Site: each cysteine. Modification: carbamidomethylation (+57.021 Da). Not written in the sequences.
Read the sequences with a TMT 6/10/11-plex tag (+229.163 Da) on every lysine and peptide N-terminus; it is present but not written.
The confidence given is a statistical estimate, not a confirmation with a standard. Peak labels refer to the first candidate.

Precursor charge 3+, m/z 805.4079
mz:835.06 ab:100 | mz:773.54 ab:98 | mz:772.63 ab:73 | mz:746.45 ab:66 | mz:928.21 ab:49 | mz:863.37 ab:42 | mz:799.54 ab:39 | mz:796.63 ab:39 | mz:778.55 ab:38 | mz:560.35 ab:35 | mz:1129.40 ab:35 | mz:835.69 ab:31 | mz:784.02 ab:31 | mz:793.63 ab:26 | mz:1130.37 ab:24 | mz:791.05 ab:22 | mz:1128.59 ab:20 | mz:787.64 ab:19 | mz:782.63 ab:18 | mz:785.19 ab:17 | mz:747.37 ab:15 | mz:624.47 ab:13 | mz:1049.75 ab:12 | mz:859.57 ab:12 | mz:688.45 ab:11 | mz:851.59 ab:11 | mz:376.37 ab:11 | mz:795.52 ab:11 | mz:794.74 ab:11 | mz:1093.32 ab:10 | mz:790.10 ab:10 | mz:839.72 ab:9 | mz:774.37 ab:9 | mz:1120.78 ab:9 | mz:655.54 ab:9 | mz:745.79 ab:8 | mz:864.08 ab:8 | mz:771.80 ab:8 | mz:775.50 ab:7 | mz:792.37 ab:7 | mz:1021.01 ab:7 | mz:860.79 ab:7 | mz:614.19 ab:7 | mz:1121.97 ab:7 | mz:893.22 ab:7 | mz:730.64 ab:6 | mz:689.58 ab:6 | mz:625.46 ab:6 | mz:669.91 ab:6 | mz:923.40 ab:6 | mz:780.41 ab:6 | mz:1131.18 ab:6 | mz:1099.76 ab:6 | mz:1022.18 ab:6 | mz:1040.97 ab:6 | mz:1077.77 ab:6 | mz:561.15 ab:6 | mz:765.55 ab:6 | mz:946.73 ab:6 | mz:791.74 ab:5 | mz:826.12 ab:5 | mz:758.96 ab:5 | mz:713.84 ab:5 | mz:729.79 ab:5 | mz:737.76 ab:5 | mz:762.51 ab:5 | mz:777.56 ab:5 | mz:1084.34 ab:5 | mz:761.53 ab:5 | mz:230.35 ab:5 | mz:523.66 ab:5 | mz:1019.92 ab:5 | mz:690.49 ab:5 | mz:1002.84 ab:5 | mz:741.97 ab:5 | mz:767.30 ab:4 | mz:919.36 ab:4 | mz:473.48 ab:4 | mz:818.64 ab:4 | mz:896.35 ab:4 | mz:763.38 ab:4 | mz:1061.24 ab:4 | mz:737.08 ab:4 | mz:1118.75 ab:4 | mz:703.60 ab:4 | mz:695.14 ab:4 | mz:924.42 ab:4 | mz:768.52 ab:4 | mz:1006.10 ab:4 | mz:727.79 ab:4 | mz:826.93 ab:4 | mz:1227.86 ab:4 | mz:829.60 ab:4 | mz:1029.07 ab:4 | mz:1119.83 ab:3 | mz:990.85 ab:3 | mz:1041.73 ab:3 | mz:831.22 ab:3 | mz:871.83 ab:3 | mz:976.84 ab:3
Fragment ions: y_1+ 376.37, b_3+ 560.35, b_3+ iso1 561.15, y_3+ 624.47, y_3+ iso1 625.46, b_5+ 746.45, b_5+ iso1 747.37, b_14-H2O++ 773.54, y_13++ 778.55, b_14++ 782.63, p-H2O+++ 799.54, y_14++ 835.06, b_15++ 839.72, y_5+ 851.59, b_6+ 859.57, y_16++ 928.21, y_18++ 1049.75, y_7+ 1099.76, y_9+ 1227.86
Hits:
1) SQDADLPGSSGAPENLTFK plus a sodium ion in place of a proton (+21.982 Da), site not determined (confidence 90%)
From protein: Afadin (Afdn, Q9QZQ1) | Position in protein: 1770-1788 | Species: Mus musculus | Observed mass: 2413.202 Da

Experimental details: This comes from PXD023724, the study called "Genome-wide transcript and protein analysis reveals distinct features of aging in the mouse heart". Organism: Mus musculus. Conditions of this sample: strain: Diversity Outbred; material: heart; mixed in run: 10 mice of ages 6, 12 and 18 months, both sexes. The proteins were cleaved with trypsin. Spectra were acquired by CID fragmentation; the instrument was Orbitrap Fusion. Fragment masses are of low resolution, good to about 0.5 m/z.